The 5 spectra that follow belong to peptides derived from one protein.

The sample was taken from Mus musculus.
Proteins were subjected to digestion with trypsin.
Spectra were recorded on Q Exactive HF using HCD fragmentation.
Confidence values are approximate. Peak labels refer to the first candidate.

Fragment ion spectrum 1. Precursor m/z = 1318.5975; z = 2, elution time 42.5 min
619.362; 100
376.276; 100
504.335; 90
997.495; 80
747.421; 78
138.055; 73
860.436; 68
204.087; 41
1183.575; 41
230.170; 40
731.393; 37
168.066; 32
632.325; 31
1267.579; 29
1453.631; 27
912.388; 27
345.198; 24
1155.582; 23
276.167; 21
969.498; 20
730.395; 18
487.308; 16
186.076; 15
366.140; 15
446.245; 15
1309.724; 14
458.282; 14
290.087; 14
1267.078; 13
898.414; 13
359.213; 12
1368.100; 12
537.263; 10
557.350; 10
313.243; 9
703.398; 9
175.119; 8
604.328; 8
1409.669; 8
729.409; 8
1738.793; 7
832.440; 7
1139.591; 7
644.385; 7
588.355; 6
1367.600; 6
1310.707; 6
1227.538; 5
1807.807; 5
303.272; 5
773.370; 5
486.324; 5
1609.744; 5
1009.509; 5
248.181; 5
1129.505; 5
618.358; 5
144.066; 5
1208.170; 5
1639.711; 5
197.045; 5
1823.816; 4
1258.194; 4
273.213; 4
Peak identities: 619.362 [y3], 376.276 [y1], 504.335 [y2], 997.495 [b6], 747.421 [y4], 860.436 [b5], 1183.575 [b7], 230.170 [intact tag], 731.393 [b4], 632.325 [b3], 1453.631 [y10], 345.198 [b1], 1155.582 [a7], 969.498 [a6], 730.395 [y4-NH3], 487.308 [y2-NH3], 446.245 [b2], 898.414 [y5], 703.398 [a4], 604.328 [a3], 1409.669 [b9], 729.409 [y4-H2O], 1738.793 [b12], 832.440 [a5], 1227.538 [y8], 486.324 [y2-H2O], 1609.744 [b11], 1639.711 [y11]
Best match: [+229.1629]-DTWVEHWPEAEEC[+47.9847]QDQK[+229.1629]
Estimated probability: 90%
Also possible: none found

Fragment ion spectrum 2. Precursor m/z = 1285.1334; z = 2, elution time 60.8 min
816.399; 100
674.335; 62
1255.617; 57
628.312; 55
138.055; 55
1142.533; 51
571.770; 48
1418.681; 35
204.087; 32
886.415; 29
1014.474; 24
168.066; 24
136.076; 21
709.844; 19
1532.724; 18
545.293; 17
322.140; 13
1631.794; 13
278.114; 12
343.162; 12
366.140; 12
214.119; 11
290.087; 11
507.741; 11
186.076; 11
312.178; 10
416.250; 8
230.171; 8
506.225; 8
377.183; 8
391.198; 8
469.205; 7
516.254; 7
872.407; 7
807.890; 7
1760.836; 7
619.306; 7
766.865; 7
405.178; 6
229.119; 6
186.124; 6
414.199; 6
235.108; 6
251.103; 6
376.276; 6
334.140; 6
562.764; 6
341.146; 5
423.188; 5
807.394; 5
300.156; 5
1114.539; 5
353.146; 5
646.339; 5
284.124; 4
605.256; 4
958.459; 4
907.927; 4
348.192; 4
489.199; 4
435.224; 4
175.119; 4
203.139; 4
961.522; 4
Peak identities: 674.335 [b3], 1255.617 [b8], 1142.533 [b7], 1418.681 [b9], 886.415 [b5], 1014.474 [b6], 136.076 [Y immonium], 1532.724 [b10], 545.293 [b2], 322.140 [SYA internal], 1631.794 [b11], 343.162 [NVE internal], 416.250 [b1], 230.171 [intact tag], 506.225 [YNVE internal], 377.183 [YNV internal], 391.198 [LYN internal], 469.205 [PDQQ internal], 1760.836 [b12], 414.199 [NVEA internal], 341.146 [PDQ internal], 423.188 [ATSY internal], 300.156 [VEA internal], 1114.539 [a7], 646.339 [a3], 348.192 [YAL internal], 435.224 [SYAL internal], 203.139 [y2]
Best match: [+229.1629]-WEEPDQQLYNVEATSYALLA
Estimated probability: 99%
Also possible: none found

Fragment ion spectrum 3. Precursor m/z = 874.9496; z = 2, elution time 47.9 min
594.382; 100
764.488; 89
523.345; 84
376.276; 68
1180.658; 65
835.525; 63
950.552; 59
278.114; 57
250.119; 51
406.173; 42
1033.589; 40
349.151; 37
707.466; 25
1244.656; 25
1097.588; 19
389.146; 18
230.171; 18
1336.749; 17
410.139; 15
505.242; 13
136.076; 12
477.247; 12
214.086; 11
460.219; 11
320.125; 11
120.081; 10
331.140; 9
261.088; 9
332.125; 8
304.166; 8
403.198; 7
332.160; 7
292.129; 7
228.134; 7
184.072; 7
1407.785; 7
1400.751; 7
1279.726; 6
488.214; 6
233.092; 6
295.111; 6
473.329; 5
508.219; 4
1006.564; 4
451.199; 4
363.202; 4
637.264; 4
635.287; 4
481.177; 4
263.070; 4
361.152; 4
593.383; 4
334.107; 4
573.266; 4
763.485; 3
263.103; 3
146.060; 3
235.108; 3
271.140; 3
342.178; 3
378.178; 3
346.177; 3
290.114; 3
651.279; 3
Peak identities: 594.382 [y3], 764.488 [y5], 523.345 [y2], 376.276 [y1], 1180.658 [y9-CH4SO], 835.525 [y6], 950.552 [y7], 278.114 [b2], 250.119 [a2], 406.173 [b4], 1033.589 [y8-CH4SO], 349.151 [b3], 707.466 [y4], 1244.656 [y9], 1097.588 [y8], 389.146 [b4-NH3], 230.171 [intact tag], 1336.749 [y11-CH4SO], 410.139 [FM[+15.9949]D internal], 505.242 [b5], 136.076 [Y immonium], 477.247 [a5], 120.081 [F immonium], 331.140 [b3-H2O], 261.088 [b2-NH3], 332.125 [b3-NH3], 304.166 [GVF internal], 292.129 [YAG internal], 228.134 [AGV internal], 1407.785 [y12-CH4SO], 1400.751 [y11], 1279.726 [y10-CH4SO], 488.214 [b5-NH3], 295.111 [FM[+15.9949] internal], 451.199 [GVFM[+15.9949] internal], 635.287 [b6-NH3], 481.177 [FM[+15.9949]DA internal], 263.070 [M[+15.9949]D internal], 334.107 [M[+15.9949]DA internal], 235.108 [YA internal], 378.178 [a4]
Best match: NYAGVFM[+15.9949]DAGLAFK[+229.1629]
Estimated probability: 99%
Also possible: none found

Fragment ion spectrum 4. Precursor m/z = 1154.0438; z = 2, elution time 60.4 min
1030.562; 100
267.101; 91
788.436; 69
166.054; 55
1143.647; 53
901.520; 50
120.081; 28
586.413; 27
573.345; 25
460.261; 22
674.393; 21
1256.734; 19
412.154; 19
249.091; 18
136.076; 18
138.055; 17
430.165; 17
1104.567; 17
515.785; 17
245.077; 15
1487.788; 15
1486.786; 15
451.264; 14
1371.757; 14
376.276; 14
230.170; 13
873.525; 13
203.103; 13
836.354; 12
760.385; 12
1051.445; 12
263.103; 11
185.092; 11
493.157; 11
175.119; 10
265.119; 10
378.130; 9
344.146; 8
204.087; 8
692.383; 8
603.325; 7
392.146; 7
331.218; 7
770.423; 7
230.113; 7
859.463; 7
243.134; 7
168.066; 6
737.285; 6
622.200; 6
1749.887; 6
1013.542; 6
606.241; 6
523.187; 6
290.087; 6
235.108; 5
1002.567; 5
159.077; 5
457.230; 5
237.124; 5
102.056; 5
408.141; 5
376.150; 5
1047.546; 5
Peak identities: 1030.562 [b7], 267.101 [y2], 788.436 [b5], 166.054 [y1], 1143.647 [b8], 901.520 [b6], 120.081 [F immonium], 573.345 [b3], 460.261 [b2], 674.393 [b4], 1256.734 [b9], 412.154 [y3-H2O], 249.091 [y2-H2O], 136.076 [Y immonium], 430.165 [y3], 245.077 [DE internal], 1487.788 [b11+i], 1486.786 [b11], 1371.757 [b10], 230.170 [intact tag], 873.525 [a6], 203.103 [y2-CH4SO], 263.103 [DF internal], 493.157 [DDFD internal], 265.119 [YT internal], 378.130 [DDF internal], 344.146 [LDD internal], 392.146 [FDE internal], 331.218 [b1], 770.423 [b5-H2O], 243.134 [EL internal], 1013.542 [b7-NH3], 235.108 [DF-CO internal], 1002.567 [a7], 457.230 [LLDD internal], 237.124 [YT-CO internal], 102.056 [E immonium], 408.141 [DEY internal]
Best match: [+229.1629]-TELTNIELLDDFDEYTM[+15.9949]
Estimated probability: 99%
Also possible: none found

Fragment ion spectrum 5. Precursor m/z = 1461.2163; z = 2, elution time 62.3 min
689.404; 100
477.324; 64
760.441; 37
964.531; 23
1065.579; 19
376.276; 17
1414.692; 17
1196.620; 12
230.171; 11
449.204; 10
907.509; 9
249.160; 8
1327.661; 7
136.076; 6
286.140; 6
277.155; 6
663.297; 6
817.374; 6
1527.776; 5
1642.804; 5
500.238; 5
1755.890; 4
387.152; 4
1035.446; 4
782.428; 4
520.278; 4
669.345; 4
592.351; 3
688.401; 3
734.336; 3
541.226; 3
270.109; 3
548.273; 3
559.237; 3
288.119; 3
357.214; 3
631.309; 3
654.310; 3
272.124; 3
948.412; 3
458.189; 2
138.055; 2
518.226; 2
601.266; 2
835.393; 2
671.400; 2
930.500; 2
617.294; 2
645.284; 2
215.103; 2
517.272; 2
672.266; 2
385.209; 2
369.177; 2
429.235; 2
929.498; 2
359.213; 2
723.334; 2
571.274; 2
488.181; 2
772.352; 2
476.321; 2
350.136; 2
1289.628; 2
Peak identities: 689.404 [y4], 477.324 [y2], 760.441 [y5], 964.531 [y7], 1065.579 [y8], 376.276 [y1], 1414.692 [y11], 1196.620 [y9], 230.171 [intact tag], 449.204 [b4], 907.509 [y6], 249.160 [a2], 1327.661 [y10], 136.076 [Y immonium], 286.140 [LGD internal], 277.155 [b2], 663.297 [b6], 817.374 [b8-H2O], 1527.776 [y12], 1642.804 [y13], 1755.890 [y14], 387.152 [GDVD internal], 1035.446 [b10-H2O], 520.278 [a5], 592.351 [y3], 734.336 [b7], 270.109 [DAT-H2O internal], 548.273 [b5], 288.119 [DAT internal], 272.124 [GDV internal], 948.412 [b9-H2O], 671.400 [y4-H2O], 645.284 [b6-H2O], 215.103 [DV internal], 385.209 [LGDV internal], 429.235 [SILD internal]
Best match: YLGDVDATMSILDISMMTGFAPDTK[+229.1629]
Estimated probability: 99%
Also possible: none found

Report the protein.
Complement C3 (C3, P01027).